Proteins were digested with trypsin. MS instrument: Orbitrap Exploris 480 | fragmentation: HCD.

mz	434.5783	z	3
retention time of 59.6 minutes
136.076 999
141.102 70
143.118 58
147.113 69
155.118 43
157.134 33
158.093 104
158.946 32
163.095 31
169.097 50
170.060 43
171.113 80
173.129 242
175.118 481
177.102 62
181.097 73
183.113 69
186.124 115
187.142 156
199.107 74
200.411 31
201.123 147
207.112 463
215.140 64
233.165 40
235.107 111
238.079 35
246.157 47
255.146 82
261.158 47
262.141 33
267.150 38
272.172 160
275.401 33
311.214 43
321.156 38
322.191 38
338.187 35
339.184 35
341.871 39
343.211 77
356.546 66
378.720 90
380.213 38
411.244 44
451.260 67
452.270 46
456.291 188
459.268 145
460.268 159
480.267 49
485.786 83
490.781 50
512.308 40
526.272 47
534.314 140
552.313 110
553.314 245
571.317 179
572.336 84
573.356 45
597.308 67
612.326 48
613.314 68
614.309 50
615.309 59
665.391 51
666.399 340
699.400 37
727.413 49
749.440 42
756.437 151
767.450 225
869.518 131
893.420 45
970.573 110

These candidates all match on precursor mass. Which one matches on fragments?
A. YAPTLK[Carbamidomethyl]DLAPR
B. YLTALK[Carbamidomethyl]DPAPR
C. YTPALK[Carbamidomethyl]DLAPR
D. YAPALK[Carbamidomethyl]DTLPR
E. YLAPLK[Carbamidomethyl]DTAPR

A (YAPTLK[Carbamidomethyl]DLAPR).

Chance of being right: 0.90
Fragment ions: imm. Y = 136.08, AP-CO internal = 141.10, y1-NH3 = 158.09, AP internal = 169.10, PT-CO internal = 171.11, y1 = 175.12, PT-H2O internal = 181.10, TL-CO internal = 187.14, PT internal = 199.11, a2 = 207.11, TL internal = 215.14, b2 = 235.11, y2-NH3 = 255.15, y2 = 272.17, y3 = 343.21, y9^3+ = 356.55, y6^2+ = 378.72, y4 = 456.29, b8^2+ = 480.27, y8^2+ = 485.79, y9^2+ = 534.31, y5-H2O = 553.31, y5 = 571.32, y6 = 756.44, y7 = 869.52, y8 = 970.57